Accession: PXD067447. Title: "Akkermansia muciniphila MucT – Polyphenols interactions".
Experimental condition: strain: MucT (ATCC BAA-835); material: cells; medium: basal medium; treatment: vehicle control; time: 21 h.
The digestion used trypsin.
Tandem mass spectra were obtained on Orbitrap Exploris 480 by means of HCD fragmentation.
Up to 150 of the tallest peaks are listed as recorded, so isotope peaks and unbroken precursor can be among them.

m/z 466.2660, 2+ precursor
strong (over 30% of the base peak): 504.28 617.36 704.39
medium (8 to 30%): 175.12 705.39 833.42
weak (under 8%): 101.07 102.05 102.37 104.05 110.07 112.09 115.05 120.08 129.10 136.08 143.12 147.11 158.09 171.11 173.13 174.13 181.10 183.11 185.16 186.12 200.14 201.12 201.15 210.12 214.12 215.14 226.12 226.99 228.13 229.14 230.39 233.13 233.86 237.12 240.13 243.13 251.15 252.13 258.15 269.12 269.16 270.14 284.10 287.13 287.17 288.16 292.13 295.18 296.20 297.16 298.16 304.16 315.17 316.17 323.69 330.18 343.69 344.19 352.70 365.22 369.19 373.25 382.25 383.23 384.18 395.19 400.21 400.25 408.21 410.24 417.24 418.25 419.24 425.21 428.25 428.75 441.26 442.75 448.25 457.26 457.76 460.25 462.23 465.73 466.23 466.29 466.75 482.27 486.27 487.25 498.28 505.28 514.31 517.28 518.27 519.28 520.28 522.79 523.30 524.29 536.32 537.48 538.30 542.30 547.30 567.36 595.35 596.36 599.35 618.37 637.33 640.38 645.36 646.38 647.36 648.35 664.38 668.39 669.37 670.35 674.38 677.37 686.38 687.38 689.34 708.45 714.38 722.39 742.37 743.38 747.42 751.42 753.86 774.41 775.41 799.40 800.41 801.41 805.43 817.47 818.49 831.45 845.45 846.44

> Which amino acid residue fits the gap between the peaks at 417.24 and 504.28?
The separation is 87.04, consistent with serine (S) at residue mass 87.03.

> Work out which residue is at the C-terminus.
R = arginine.

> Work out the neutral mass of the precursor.
Take the m/z, subtract 1.00728, multiply what remains by 2, and you get 930.517 Da.

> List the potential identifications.
GGISLSLER
ID confidence: 0.99

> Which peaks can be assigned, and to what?
175.12 -> y(1), 304.16 -> y(2), 417.24 -> y(3), 504.28 -> y(4), 617.36 -> y(5), 704.39 -> y(6), 352.70 -> y(6)++, 817.47 -> y(7), 115.05 -> b(2), 228.13 -> b(3), 315.17 -> b(4), 428.25 -> b(5), 158.09 -> y(1)-NH3, 287.13 -> y(2)-NH3, 486.27 -> y(4)-H2O, 487.25 -> y(4)-NH3, 599.35 -> y(5)-H2O, 686.38 -> y(6)-H2O, 343.69 -> y(6)-H2O++, 344.19 -> y(6)-NH3++, 210.12 -> b(3)-H2O, 297.16 -> b(4)-H2O, 410.24 -> b(5)-H2O, 200.14 -> a(3), 287.17 -> a(4), 400.25 -> a(5), 457.26 -> precursor-H2O++, 457.76 -> precursor-NH3++, 143.12 -> int GI-CO, 171.11 -> int GI, 173.13 -> int IS-CO, 183.11 -> int IS-H2O, 201.12 -> int IS, 215.14 -> int LE-CO, 240.13 -> int GIS-H2O, 243.13 -> int LE, 258.15 -> int GIS, 270.14 -> int SLS-H2O, 288.16 -> int SLS, 102.05 -> imm(E), 112.09 -> imm(R-NH3), 174.13 -> int IS-CO iso1, 229.14 -> b(3) iso1, 298.16 -> b(4)-H2O iso1, 316.17 -> b(4) iso1, 418.25 -> y(3) iso1, 505.28 -> y(4) iso1, 618.37 -> y(5) iso1, 705.39 -> y(6) iso1

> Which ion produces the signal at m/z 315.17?
mz=315.17; ion=b(4); description=the first 4 residues (GGIS), charge 1+